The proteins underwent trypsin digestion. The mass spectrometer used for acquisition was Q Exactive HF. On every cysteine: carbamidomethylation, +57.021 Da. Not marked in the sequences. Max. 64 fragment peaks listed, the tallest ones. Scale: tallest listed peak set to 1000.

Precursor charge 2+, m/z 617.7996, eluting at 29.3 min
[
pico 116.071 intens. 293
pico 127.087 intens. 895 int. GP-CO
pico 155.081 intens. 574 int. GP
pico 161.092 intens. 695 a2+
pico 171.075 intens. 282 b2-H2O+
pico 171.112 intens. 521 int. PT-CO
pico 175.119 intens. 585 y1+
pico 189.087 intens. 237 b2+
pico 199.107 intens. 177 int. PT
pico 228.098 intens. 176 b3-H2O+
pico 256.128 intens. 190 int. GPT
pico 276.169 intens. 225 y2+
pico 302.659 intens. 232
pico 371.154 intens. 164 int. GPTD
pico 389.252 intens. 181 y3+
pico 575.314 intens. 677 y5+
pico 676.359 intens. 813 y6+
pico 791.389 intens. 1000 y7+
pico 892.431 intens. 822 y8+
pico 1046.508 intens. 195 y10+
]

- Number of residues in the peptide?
  12 residues.

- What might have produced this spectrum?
  TSGPTDTGEITR
Confidence: 0.99
Other contenders: none close